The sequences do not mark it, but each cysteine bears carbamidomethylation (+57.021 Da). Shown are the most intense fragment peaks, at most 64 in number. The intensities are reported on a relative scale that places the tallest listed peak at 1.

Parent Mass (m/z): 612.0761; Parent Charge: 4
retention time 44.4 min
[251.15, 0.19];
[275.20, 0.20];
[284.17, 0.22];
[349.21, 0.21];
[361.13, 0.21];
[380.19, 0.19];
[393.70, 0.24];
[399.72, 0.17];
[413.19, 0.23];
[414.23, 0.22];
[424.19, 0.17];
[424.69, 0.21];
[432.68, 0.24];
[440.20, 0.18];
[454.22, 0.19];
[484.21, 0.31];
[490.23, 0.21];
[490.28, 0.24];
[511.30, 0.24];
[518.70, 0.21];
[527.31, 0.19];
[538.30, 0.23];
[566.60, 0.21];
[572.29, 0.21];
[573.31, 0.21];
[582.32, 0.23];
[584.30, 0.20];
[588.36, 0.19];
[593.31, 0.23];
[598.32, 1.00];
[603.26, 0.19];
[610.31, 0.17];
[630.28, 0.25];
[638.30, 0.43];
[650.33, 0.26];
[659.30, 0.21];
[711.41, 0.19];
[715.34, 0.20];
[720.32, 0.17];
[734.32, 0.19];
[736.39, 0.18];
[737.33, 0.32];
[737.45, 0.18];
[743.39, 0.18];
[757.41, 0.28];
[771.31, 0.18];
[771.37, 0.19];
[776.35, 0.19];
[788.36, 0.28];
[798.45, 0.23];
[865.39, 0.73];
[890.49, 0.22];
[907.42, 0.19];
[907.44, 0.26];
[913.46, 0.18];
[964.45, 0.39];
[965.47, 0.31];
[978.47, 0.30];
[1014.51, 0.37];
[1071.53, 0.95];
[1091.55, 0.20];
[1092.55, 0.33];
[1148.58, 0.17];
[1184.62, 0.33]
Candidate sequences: {"GLAMQHPATQILIGTDSISNLHK": "99%"}
Formula: C106H177N31O33S; Matched intensity: 33%; Cleavages seen: 12 of 22; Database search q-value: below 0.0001; Precursor neutral mass: 2444.275 Da; Residues whose order the peaks leave open: G1-H6, P7-T9, Q10-I11, N20-L21, H22-K23
Fragment assignments: y2 at 284.17; y7^2 at 399.72; ATQI internal at 414.23; b9^2 at 454.22; y4 at 511.30; y11-NH3^2 at 584.30; y5 at 598.32; a6 at 610.31; b6 at 638.30; y6 at 711.41; y7 at 798.45; b9 at 907.44; y8 at 913.46; y9 at 1014.51; y10 at 1071.53; b11 at 1148.58; y11 at 1184.62

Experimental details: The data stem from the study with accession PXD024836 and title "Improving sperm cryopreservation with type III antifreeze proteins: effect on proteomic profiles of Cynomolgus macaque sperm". Sample conditions: organism: Macaca fascicularis; material: sperm. Proteolysis: trypsin. Instrument | timsTOF Pro.